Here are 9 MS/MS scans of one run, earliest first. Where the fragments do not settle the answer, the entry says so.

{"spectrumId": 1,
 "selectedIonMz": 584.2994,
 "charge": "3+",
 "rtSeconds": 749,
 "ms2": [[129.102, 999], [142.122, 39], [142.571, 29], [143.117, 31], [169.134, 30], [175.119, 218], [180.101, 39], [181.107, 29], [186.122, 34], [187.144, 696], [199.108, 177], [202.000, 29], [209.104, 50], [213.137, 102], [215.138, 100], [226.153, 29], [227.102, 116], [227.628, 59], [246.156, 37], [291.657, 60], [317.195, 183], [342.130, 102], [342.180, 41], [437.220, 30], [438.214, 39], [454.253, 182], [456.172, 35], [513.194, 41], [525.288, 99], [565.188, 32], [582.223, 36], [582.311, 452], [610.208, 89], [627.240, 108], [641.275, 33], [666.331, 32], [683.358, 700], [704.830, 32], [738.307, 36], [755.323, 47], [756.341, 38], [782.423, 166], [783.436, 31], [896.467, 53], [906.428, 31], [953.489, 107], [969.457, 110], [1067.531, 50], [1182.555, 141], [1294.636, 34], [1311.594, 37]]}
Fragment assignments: -
ID: none found

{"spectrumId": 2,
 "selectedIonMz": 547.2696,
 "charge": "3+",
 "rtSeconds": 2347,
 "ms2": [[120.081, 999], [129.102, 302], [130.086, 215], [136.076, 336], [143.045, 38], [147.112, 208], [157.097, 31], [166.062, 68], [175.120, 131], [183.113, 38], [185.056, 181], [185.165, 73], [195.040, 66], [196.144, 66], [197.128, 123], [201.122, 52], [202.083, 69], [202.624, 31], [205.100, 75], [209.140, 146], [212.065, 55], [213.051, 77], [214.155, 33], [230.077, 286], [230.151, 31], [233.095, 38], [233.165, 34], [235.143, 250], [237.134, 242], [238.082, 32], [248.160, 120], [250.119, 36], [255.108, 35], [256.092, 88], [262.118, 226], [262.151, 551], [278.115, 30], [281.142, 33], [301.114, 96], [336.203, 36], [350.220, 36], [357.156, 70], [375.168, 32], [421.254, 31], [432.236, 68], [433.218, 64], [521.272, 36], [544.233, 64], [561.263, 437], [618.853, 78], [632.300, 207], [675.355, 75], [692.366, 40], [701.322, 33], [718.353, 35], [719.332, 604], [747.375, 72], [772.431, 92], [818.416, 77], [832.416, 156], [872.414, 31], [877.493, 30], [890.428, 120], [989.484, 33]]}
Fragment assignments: y1 +K (147.112), y2 +T (248.160), y5 +AAM (521.272), y8 +HTM (890.428), y9 +V (989.484), b2 +DN (230.077), b3 +A (301.114), y1-H2O (129.102), y1-NH3 (130.086), y2-H2O (230.151), y4-NH3 (433.218), y8-H2O (872.414), b2-H2O (212.065), b2-NH3 (213.051), a2 (202.083)
ID: DNALVHVHTMAAMTK selected as M+1 90%
Molecular formula: C69H115N21O21S2; Matched intensity: 22%

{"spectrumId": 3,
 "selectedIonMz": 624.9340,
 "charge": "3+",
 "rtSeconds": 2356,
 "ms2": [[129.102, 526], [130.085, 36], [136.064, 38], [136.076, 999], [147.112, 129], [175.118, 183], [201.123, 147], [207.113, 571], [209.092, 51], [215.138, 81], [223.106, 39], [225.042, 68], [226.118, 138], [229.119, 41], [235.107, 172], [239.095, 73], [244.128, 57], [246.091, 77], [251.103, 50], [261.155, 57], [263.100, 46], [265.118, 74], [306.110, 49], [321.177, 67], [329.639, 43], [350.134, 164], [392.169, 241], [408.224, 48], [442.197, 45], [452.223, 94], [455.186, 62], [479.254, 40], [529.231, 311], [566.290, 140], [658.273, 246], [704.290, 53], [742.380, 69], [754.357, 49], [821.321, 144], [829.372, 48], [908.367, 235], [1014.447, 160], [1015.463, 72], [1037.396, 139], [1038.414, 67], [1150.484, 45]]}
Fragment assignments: y1 +R (175.118), y3 +GC(+57.02) (392.169), y4 +H (529.231), y4^2 (265.118), y5 +E (658.273), y5^2 (329.639), y6 +Y (821.321), y7 +S (908.367), y8 +E (1037.396), y9 +I (1150.484), b4-H2O (442.197), b6-H2O (704.290), int. DI-CO (201.123), int. SF-CO (207.113), int. SY-CO (223.106), int. DI (229.119), int. SF (235.107), int. DK (244.128), int. SY (251.103), int. FD (263.100), int. SFD (350.134), imm(Y) (136.076)
ID: EDKSFDIESYEHGC(+57.02)R selected as M+1 99%
Molecular formula: C78H114N22O30S; Matched intensity: 64%

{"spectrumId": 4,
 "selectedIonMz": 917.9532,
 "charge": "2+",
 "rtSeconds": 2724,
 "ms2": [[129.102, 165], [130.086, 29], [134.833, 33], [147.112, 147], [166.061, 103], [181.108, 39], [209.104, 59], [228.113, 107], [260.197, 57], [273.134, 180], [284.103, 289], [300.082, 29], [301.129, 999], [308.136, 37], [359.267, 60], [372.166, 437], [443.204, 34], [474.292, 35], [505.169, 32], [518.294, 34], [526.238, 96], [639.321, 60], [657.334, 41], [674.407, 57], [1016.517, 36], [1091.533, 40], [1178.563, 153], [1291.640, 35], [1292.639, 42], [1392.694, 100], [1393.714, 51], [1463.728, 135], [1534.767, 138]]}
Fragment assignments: -
ID: no reliable match

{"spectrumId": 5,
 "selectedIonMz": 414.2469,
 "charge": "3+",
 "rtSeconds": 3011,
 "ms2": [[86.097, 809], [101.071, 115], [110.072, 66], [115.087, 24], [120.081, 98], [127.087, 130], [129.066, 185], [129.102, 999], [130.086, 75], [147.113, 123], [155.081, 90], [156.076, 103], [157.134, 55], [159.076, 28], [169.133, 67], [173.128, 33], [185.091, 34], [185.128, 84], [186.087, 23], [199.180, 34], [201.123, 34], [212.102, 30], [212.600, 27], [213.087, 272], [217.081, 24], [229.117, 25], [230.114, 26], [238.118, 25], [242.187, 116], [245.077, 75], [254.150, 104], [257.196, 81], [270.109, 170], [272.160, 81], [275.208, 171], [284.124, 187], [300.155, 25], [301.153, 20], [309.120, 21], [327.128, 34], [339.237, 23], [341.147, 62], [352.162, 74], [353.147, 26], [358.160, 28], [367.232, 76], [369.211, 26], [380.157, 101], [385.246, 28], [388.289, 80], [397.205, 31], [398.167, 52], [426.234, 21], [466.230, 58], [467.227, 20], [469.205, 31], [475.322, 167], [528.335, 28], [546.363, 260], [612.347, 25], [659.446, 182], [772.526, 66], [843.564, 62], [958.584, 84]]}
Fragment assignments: y1 +K (147.113), y2 +K (275.208), y3 +L (388.289), y4 +S (475.322), y5 +A (546.363), y6 +I (659.446), y7 +L (772.526), y8 +A (843.564), y9 +D (958.584), y10^2 +P (528.335), b2 +AG (129.066), b3 +G (186.087), b5 +PD (398.167), b6 +A (469.205), y1-H2O (129.102), y1-NH3 (130.086), y2-H2O (257.196), b5-H2O (380.157), a2 (101.071), int. GP-CO (127.087), int. GP (155.081), int. AL-CO (157.134), int. AS (159.076), int. SL-CO (173.128), int. PD-CO (185.091), int. AL (185.128), int. SL (201.123), int. GGP (212.102), int. PD (213.087), int. LK (242.187), int. IAS-H2O (254.150), int. GPD (270.109), int. IAS (272.160), int. PDA (284.124), int. DAL (300.155), int. GGPD (327.128), int. GPDA (341.147), int. LIAS (385.246), int. PDAL (397.205), imm(L/I) (86.097)
ID: AGGPDALIASLKK 99%
Molecular formula: C55H97N15O17; Matched intensity: 84%

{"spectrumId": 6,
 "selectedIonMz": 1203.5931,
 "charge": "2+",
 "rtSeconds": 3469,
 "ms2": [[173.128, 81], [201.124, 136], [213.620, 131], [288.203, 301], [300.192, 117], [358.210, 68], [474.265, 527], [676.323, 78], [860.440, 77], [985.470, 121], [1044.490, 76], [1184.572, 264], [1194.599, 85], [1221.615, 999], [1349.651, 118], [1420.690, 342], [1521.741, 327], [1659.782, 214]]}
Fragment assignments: y2 +IR (288.203), y4 +GE (474.265), y6 +SD (676.323), y8 +AI (860.440), y11 +PYT (1221.615), y12 +Q (1349.651), y13 +A (1420.690), y14 +T (1521.741), b2 +TV (201.124), b3 +V (300.192), b9 (985.470), b11 +AQ (1184.572), y19-H2O^2 (1044.490), a2 (173.128), p-NH3^2 (1194.599)
ID: TVVFANDHTAQPYTAISDGEIR selected as M+1 90%
Molecular formula: C105H161N29O36; Matched intensity: 90%

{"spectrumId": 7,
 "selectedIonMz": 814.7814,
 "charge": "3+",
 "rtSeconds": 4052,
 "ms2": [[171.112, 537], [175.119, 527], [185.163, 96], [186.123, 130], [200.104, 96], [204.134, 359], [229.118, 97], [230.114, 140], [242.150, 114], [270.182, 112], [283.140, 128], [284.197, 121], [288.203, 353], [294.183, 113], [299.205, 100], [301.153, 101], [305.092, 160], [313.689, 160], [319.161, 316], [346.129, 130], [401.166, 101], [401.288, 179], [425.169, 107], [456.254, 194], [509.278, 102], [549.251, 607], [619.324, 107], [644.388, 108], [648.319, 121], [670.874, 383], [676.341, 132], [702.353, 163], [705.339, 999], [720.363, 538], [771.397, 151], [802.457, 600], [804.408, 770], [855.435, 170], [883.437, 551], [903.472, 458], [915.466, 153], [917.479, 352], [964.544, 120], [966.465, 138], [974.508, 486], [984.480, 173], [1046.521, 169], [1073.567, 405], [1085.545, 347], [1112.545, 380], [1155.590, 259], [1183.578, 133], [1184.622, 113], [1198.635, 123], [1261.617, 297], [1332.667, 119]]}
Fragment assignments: y2 +GK (204.134), y3 +D (319.161), y5 +TE (549.251), y6 +V (648.319), y7 +G (705.339), y8 +V (804.408), y9 +V (903.472), y10 +A (974.508), y11 +V (1073.567), y20^2 (964.544), b2 +GL (171.112), b3 +I (284.197), b12 (1198.635), y2-H2O (186.123), y3-H2O (301.153), b13-H2O^2 (619.324), int. GIV (270.182), int. IDDG (401.166)
ID: GLIDDGKKQVGSGIVAVVGVTEDGK selected as M+1 99%
Molecular formula: C105H181N29O37; Matched intensity: 42%

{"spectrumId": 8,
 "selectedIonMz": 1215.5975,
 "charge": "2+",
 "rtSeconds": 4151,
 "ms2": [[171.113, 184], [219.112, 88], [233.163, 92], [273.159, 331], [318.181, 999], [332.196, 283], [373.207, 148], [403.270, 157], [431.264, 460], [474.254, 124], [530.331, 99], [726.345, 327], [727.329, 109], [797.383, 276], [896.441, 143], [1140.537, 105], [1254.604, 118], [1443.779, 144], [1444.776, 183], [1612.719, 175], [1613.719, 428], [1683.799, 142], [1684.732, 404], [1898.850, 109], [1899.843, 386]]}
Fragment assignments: y3 +PEK (373.207), y4 +T (474.254), y6 +HD (726.345), y7 +A (797.383), y8 +V (896.441), y10 +ED (1140.537), y15 (1612.719), y18 +SEA (1899.843), b2 +VA (171.113), b3 +F (318.181), b4 +I (431.264), b5 +V (530.331), a4 (403.270), int. AF (219.112), int. AFI (332.196), y15 M+1 (1613.719)
ID: VAFIVSEAGGMNIEDVAHDTPEK selected as M+1 90%
Molecular formula: C105H165N27O37S; Matched intensity: 73%

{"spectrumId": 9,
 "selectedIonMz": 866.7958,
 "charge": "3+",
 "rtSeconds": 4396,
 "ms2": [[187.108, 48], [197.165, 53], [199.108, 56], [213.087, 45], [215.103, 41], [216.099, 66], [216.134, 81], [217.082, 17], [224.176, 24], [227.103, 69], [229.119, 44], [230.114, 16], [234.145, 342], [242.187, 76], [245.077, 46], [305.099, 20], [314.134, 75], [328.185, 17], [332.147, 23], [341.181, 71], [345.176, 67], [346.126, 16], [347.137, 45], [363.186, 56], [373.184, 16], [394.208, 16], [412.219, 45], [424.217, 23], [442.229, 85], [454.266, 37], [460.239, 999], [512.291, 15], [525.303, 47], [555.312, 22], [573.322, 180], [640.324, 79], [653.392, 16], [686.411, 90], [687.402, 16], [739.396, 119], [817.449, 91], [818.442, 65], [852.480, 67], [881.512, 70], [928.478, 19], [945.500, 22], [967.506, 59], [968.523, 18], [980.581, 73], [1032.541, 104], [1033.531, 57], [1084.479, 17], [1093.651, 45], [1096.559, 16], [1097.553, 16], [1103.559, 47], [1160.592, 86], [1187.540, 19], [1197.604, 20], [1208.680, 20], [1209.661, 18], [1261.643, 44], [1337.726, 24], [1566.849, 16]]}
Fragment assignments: y4 (460.239), y5 +L (573.322), y6 +L (686.411), y7 +M (817.449), y8 +Q (945.500), y9 +S (1032.541), y10 +A (1103.559), y11 +G (1160.592), y12 +T (1261.643), b2 +KL (242.187), b4 +PD (454.266), b6 +KA (653.392), b8 +ID (881.512), b9 +V (980.581), b10 +I (1093.651), b11 +D (1208.680), b12 +E (1337.726), b15 +TGA (1566.849), y2-NH3 (187.108), y4-H2O (442.229), y5-H2O (555.312), y8-NH3 (928.478), b2-H2O (224.176), b14-H2O^2 (739.396), b16-H2O^2 (818.442), int. PD (213.087), int. DV (215.103), int. SQ (216.099), int. DE-CO (217.082), int. ID (229.119), int. TGA (230.114), int. DE (245.077), int. P(+15.99)E(+14.02)G (314.134), int. IDV (328.185), int. PDK (341.181), int. DET (346.126), int. SQM (347.137), int. PDKA (412.219), int. PDKAI (525.303), int. PDKAID (640.324)
ID: KLPDKAIDVIDETGASQMLLP(+15.99)E(+14.02)GK 90%
Molecular formula: C113H192N28O39S; Matched intensity: 73%

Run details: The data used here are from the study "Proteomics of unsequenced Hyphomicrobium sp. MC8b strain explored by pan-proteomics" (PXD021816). Sample from Hyphomicrobium sp. MC8b. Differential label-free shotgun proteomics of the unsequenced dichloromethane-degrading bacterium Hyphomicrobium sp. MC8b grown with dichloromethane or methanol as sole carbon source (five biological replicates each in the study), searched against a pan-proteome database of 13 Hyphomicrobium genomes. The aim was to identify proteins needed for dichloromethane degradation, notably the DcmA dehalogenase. The sample: strain: MC8b; material: cells; medium: mineral minimal medium; time: exponential phase; genome: PRJEB40967. Enzymatic digestion was performed using trypsin. Data were collected on Q Exactive HF.